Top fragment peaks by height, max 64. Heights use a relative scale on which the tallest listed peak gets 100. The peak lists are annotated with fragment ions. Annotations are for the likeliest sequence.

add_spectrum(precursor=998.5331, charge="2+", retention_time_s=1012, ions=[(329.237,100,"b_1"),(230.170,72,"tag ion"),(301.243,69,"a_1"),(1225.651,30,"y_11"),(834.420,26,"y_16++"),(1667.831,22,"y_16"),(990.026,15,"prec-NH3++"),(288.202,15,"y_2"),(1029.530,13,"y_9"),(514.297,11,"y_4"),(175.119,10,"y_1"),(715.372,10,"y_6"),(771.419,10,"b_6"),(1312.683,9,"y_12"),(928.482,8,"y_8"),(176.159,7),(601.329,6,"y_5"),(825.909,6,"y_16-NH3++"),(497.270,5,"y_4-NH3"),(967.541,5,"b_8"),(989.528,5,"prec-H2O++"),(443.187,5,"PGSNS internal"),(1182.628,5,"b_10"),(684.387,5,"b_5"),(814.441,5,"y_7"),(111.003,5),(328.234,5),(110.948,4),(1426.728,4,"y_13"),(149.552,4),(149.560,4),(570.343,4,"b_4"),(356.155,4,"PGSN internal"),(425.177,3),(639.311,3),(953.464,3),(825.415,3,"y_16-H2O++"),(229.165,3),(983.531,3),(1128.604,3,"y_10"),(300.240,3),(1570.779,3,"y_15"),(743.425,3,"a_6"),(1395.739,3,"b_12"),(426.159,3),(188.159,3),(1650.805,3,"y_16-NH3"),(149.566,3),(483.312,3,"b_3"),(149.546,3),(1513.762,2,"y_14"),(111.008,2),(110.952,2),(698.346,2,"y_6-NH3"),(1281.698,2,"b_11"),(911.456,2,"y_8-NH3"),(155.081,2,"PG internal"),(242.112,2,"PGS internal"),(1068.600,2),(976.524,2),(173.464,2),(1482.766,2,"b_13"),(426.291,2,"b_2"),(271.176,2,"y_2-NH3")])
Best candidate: (+229.16)-VPGSNSPVTNVNSPEIR
Assignment confidence: 0.99
Next best: none close
Error: -3.6 ppm; Matched intensity: 88%; Protein match: lytic cellulose monooxygenase (C4-dehydrogenating) (CTHT_0022130, G0S408); Protein positions: 40-56; Order not shown by the fragments: P14-E15

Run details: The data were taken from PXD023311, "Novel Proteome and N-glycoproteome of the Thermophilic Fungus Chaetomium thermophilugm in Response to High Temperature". Derived from Thermochaetoides thermophila. Sample details: strain: CGMCC 3.17990; material: mycelium; medium: CCM medium; time: 3 days growth; temperature: 30, 50 and 55 °C mixed in one TMT set; fraction: 6. The proteins were cleaved with trypsin. The spectra come from Q Exactive Plus, and fragmentation was by HCD.